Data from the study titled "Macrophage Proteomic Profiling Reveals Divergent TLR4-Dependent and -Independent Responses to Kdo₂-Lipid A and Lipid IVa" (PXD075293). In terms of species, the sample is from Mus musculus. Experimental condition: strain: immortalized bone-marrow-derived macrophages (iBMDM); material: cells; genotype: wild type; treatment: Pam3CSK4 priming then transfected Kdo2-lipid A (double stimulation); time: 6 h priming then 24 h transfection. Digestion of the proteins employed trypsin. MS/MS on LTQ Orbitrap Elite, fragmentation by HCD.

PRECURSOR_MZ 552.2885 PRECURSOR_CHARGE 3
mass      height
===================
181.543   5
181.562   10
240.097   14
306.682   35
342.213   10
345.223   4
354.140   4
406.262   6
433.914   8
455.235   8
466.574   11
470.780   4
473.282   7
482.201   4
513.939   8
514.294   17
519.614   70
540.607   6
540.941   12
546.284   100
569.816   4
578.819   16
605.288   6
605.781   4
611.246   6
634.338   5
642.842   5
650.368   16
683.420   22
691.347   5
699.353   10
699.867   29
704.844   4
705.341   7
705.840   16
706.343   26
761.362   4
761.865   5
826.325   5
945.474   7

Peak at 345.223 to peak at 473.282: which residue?
Taking the difference yields 128.059, in agreement with glutamine (Q), residue mass 128.059.

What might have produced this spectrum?
QQNQESEKPLQVAR
Estimated probability: 99%
Competing matches: -

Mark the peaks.
240.097 (b2-NH3); 342.213 (y6(2+)); 345.223 (y3); 354.140 (b3-NH3); 406.262 (y7(2+)); 470.780 (y8(2+)); 473.282 (y4); 482.201 (b4-NH3); 514.294 (y9(2+)); 546.284 (precursor-H2O(3+)); 569.816 (y10-H2O(2+)); 578.819 (y10(2+)); 611.246 (b5-NH3); 634.338 (y11-NH3(2+)); 642.842 (y11(2+)); 683.420 (y6); 691.347 (y12-NH3(2+)); 699.867 (y12(2+)); 705.341 (b12(2+)); 826.325 (b7-H2O)

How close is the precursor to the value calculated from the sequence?
The m/z calculates to 552.2884, so the error is +0.1 ppm.

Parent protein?
Myeloid differentiation primary response protein MyD88 (Myd88, P22366), residues 120 to 133.

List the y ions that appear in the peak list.
y3, y4, y6, y7, y8, y9, y10, y11 and y12.